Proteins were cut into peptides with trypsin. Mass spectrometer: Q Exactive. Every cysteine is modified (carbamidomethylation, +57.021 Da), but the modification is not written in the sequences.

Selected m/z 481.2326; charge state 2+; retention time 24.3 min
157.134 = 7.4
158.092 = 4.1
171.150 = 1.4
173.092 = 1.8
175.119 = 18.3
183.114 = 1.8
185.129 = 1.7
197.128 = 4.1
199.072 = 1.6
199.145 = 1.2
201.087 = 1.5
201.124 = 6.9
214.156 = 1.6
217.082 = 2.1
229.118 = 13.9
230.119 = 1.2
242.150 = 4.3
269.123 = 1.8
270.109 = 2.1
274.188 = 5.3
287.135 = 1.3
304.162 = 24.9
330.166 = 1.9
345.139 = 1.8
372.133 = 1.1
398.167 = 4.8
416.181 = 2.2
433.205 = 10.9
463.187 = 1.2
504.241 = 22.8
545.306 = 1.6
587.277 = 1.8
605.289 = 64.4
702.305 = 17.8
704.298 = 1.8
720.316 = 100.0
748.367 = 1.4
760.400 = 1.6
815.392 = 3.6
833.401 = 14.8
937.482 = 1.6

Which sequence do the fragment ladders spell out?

Precursor record: m/z 481.2326 | charge 2+ | neutral mass 960.451 Da.

Here is the y series, read from the C-terminus and starting from water plus a proton (19.018):
y1 175.119: +156.101 = R
y2 304.162: +129.043 = E
y3 433.205: +129.043 = E
y4 504.241: +71.036 = A
y5 605.289: +101.048 = T
y6 720.316: +115.027 = D
y7 833.401: +113.085 = L/I
Intact peptide (MH+) less the final y ion: 128.06 = a gap, perhaps Q, or A + G

Reading, N- to C-terminus: [128.06]LDTAEER (unresolved stretches are given as masses). I and L are not distinguished.

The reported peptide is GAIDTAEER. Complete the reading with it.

128.06 = GA (calculated 128.059)
Whole peptide: calculated 960.451 Da, measured 960.451.

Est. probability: 99%
What each peak is: y1 at 175.119; y2 at 304.162; y3 at 433.205; y4 at 504.241; y5 at 605.289; y6 at 720.316; y7 at 833.401; b3 at 242.150; y1-NH3 at 158.092; y2-NH3 at 287.135; y3-NH3 at 416.181; y5-H2O at 587.277; y6-H2O at 702.305; y7-H2O at 815.392; a3 at 214.156; internal AI-CO at 157.134; internal TA at 173.092; internal AI at 185.129; internal DT-H2O at 199.072; internal AE at 201.087; internal ID-CO at 201.124; internal DT at 217.082; internal ID at 229.118; internal IDT at 330.166